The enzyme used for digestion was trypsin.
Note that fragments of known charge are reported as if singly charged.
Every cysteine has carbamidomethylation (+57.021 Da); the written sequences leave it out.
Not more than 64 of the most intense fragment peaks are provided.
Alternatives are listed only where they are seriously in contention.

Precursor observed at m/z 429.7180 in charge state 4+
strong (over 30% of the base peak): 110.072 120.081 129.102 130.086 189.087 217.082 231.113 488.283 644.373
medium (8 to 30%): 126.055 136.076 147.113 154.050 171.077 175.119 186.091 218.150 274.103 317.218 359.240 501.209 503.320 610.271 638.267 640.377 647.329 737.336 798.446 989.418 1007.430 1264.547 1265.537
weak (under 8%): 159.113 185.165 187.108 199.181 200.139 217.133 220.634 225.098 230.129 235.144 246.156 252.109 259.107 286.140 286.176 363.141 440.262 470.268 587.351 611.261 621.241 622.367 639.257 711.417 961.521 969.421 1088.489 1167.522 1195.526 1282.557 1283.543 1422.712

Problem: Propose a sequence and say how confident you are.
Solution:
  QFENHVYSAHSVVAK [near certain]

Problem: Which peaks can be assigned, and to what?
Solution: 147.113 = y1+ | 218.150 = y2+ | 317.218 = y3+ | 159.113 = y3++ | 503.320 = y5+ | 640.377 = y6+ | 711.417 = y7+ | 798.446 = y8+ | 129.102 = y1-H2O+ | 130.086 = y1-NH3+ | 200.139 = y2-H2O+ | 622.367 = y6-H2O+ | 1422.712 = y13-H2O+ | 259.107 = b2-NH3+ | 501.209 = b4-H2O+ | 638.267 = b5-H2O+ | 639.257 = b5-NH3+ | 737.336 = b6-H2O+ | 1195.526 = b10-H2O+ | 1282.557 = b11-H2O+ | 1283.543 = b11-NH3+ | 187.108 = int SV | 225.098 = int HS | 252.109 = int NH | 286.176 = int SVV | 110.072 = imm. H | 120.081 = imm. F | 136.076 = imm. Y

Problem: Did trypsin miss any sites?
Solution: No, none.

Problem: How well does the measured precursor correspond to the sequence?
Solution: By calculation the m/z is 429.7180, which means an error of +0.1 ppm.

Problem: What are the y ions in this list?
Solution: y1, y2, y3, y5, y6, y7 and y8.

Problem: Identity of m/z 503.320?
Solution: The peak at m/z 503.320 belongs to y5+, i.e. the last 5 residues (SVVAK), charge 1+.